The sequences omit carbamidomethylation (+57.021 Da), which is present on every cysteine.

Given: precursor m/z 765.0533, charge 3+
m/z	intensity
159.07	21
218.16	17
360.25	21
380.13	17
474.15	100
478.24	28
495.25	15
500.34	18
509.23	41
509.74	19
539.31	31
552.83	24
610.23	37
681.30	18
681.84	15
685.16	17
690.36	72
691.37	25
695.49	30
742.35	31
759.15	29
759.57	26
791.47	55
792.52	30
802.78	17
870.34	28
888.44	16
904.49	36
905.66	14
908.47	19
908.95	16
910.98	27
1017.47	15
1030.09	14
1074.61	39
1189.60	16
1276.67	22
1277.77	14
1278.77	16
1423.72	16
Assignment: SRDDPNGKFSDGLITPDFLAK
Posterior probability: 99%
Elemental formula: C101H157N27O34
Monoisotopic mass: 2292.1386 Da
Matched intensity: 75%
Bonds covered: 12 of 20
Order not shown by the fragments: S1-D4, P5-N6, G12-L13, P16-D17, F18-L19, A20-K21
Peak labels: y_2 at 218.16; y_4 at 478.24; y_6 at 690.36; y_7 at 791.47; y_8 at 904.49; y_10 at 1074.61; y_11 at 1189.60; y_12 at 1276.67; y_13 at 1423.72; y_17²⁺ at 910.98; b_4 at 474.15; b_6 at 685.16; b_7 at 742.35; b_8 at 870.34; b_9 at 1017.47; b_10²⁺ at 552.83; b_11²⁺ at 610.23; b_13²⁺ at 695.49; b_15²⁺ at 802.78; b_17²⁺ at 908.47; b_9²⁺ or y_9²⁺ at 509.23; parent-H2O³⁺ at 759.15; y_6 13C at 691.37; y_7 13C at 792.52; y_8 13C at 905.66; y_12 13C at 1277.77

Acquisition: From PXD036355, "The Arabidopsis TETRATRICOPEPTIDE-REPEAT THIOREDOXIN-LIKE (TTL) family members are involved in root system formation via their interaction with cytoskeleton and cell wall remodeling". Sample organism: Arabidopsis thaliana. The study examines how TTL3 and related TTL family members in Arabidopsis control lateral root formation, brassinosteroid response and cell wall properties. For proteomics, TTL3-GFP complexes were immunoprecipitated from seedlings and compared with free GFP controls to identify interacting proteins. Proteins were subjected to digestion with trypsin. The instrument was Orbitrap Fusion. Fragment masses are of low resolution, good to about 0.5 m/z.